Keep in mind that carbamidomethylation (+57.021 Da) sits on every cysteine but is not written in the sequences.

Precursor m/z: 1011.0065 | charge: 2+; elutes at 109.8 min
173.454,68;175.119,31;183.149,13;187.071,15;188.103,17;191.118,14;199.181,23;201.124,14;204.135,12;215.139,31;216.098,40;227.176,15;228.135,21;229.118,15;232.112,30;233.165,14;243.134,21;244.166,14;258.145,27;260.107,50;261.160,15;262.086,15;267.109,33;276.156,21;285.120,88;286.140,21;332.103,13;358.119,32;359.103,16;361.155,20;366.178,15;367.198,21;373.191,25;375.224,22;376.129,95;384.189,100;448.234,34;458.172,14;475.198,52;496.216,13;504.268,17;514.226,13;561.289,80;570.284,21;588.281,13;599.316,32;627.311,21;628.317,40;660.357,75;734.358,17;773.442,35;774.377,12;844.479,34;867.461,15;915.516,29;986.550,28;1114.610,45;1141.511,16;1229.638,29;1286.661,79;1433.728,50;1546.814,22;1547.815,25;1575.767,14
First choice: NTCVLFGDGAAAAIVGEVEK
P(correct): 0.99
Monoisotopic mass: 2019.9935 Da
Precursor mass error: +2.4 ppm
Intensity explained: 59%
Bonds covered: 16 of 19
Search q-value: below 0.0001
Protein match: Beta-ketoacyl-[acyl-carrier-protein] synthase III (fabH, D5RC77)
Organism: Fusobacterium nucleatum
Measured neutral mass: 2019.998 Da
Peaks accounted for: 276.16 [y2]; 375.22 [y3]; 504.27 [y4]; 561.29 [y5]; 660.36 [y6]; 773.44 [y7]; 844.48 [y8]; 915.52 [y9]; 986.55 [y10]; 1114.61 [y12]; 1229.64 [y13]; 1286.66 [y14]; 1433.73 [y15]; 1546.81 [y16]; 216.10 [b2]; 376.13 [b3]; 475.20 [b4]; 588.28 [b5]; 258.15 [y2-H2O]; 358.12 [b3-H2O]; 359.10 [b3-NH3]; 458.17 [b4-NH3]; 188.10 [a2]; 187.07 [int. GE]; 201.12 [int. EV-CO]; 229.12 [int. EV]; 232.11 [int. CV-CO]; 233.17 [int. LF-CO]; 260.11 [int. CV]; 261.16 [int. LF]; 262.09 [int. TC]; 286.14 [int. VGE]; 361.16 [int. TCV]; 373.19 [int. CVL]; 1547.82 [y16 M+1]

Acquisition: Material from Fusobacterium nucleatum subsp. nucleatum ATCC 23726 was analysed. Experimental condition: strain: ATCC 23726; material: cells; genome: NZ_CP028109.1. Digested with trypsin. Fragmentation: HCD; instrument: Orbitrap Fusion.